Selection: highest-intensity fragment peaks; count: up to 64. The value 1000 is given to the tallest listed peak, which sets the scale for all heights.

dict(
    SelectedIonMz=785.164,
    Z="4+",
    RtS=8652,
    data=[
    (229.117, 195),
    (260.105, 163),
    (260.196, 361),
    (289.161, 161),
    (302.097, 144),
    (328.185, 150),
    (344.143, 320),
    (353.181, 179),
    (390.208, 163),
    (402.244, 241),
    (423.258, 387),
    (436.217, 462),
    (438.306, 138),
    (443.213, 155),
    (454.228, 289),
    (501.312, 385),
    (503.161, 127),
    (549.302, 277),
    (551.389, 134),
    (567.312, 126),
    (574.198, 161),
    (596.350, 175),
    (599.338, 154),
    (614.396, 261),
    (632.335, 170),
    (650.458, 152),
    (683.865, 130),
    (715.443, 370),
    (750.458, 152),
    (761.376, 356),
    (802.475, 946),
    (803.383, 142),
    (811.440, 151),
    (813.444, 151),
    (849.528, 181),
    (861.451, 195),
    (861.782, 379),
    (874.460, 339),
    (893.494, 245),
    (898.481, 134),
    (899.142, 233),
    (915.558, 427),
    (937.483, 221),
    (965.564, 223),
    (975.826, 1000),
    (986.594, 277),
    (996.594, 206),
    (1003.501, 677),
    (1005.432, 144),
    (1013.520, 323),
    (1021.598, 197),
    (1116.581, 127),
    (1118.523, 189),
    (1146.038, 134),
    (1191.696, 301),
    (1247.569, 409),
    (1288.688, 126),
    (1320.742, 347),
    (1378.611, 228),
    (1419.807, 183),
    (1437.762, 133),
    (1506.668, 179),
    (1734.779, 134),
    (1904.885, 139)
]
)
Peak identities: [(260.196, "y2+"), (328.185, "b3+"), (344.143, "internal LDD"), (423.258, "y3+"), (443.213, "b4+"), (596.350, "y10++"), (861.451, "y22+++"), (861.782, "y22+++ M+1"), (893.494, "y7+"), (899.142, "y23+++"), (937.483, "y24+++"), (975.826, "y25+++"), (1013.520, "y26+++"), (1021.598, "y8+"), (1191.696, "y10+"), (1320.742, "y11+"), (1419.807, "y12+")]
Best hit: VLDDLTTTRSDLEMQVEGLKEELVYLK [90%]
Modifications: none; Chemical formula: C137H229N33O48S; Bond coverage: 12 of 26; Protein: Keratin 97 (LOC115578798, A0A671TRP5); Measured neutral mass: 3136.627 Da

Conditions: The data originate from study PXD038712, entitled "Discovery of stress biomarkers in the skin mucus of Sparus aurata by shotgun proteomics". Sampled organism(s): Sparus aurata. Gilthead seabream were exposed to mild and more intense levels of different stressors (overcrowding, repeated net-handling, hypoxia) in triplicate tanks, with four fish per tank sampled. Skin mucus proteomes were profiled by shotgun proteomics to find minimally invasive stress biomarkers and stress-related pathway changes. Sample conditions: material: skin mucus; treatment: hypoxia. Digest: trypsin. Acquisition was done on Q Exactive.